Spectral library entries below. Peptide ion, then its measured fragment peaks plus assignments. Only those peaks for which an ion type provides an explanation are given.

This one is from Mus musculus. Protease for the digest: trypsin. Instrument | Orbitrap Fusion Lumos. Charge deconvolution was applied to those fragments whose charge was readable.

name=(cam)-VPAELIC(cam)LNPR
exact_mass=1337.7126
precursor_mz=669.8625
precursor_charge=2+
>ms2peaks
129.102 0.38 a1; 141.102 0.08 PA-CO internal;
169.097 0.10 PA internal; 175.120 0.04 y1;
226.155 0.04 a2; 254.150 0.04 b2;
272.171 0.06 y2; 280.129 0.07 PAE-H2O internal;
298.140 0.16 PAE internal; 411.224 0.10 PAEL internal;
454.231 0.06 b4; 499.301 0.05 y4;
567.310 0.04 b5; 659.330 0.32 y5;
772.412 0.34 y6; 885.496 0.23 y7;
1014.539 0.25 y8; 1085.578 0.40 y9;
1182.629 1.00 y10
END
Estimated probability: 85%

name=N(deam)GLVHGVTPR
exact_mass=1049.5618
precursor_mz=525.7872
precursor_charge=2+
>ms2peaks
110.071 0.12 imm(H); 145.061 0.10 a2;
158.092 0.04 y1-NH3; 175.119 0.17 y1;
255.146 0.30 y2-NH3; 258.146 0.18 a3;
272.172 1.00 y2; 286.142 0.11 b3;
383.223 0.05 y7++; 468.279 0.03 y9++;
522.268 0.04 b5; 529.311 0.37 y5;
666.370 0.69 y6; 765.434 0.08 y7
END
Estimated probability: 98%

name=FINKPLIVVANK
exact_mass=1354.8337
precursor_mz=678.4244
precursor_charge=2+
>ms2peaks
120.081 0.24 imm(F); 129.102 0.45 y1-H2O;
147.113 0.12 y1; 233.165 0.52 a2;
243.145 0.32 b2-H2O; 261.158 0.37 b2;
324.229 0.21 PLI internal; 332.194 0.16 y3;
423.298 0.24 PLIV internal; 431.262 0.13 y4;
522.368 0.13 PLIVV internal; 530.326 0.10 y5;
853.551 1.00 y8; 981.654 0.07 y9;
1095.689 0.31 b10
END
Estimated probability: 99%

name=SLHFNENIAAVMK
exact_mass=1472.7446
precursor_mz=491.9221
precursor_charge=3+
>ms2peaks
129.102 0.28 y1-H2O; 130.086 0.13 y1-NH3;
143.081 0.07 AA internal; 143.118 0.09 AV-CO internal;
147.113 0.35 y1; 171.112 0.11 AV internal;
173.129 0.12 a2; 183.113 0.08 b2-H2O;
185.128 0.07 IA internal; 201.123 0.06 b2;
242.150 0.32 AAV internal; 256.167 0.07 IAA internal;
260.143 0.11 y2-H2O; 278.154 0.94 y2;
285.136 0.15 HF internal; 320.172 0.21 b3-H2O;
338.183 0.56 b3; 373.190 0.07 AAVM internal;
377.223 0.29 y3; 399.178 0.10 HFN internal;
448.260 0.72 y4; 485.252 0.29 b4;
519.297 1.00 y5; 528.222 0.10 HFNE internal;
571.299 0.06 a5; 582.268 0.08 b5-NH3;
599.295 0.40 b5; 632.381 0.25 y6;
728.337 0.47 b6; 814.380 0.07 a7;
825.358 0.10 b7-NH3; 842.380 0.68 b7
END
Estimated probability: 99%

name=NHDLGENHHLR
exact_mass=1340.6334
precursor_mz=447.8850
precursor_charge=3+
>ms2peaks
158.092 0.17 y1-NH3; 175.119 1.00 y1;
213.135 0.15 y3++; 235.083 0.39 b2-NH3;
252.109 0.31 b2; 281.665 0.21 y4++;
288.204 0.24 y2; 350.108 0.13 b3-NH3;
367.135 0.11 b3; 425.262 0.64 y3;
431.722 0.14 y7++; 545.774 0.13 y9++;
562.323 0.13 y4; 862.434 0.14 y7
END
Estimated probability: 99%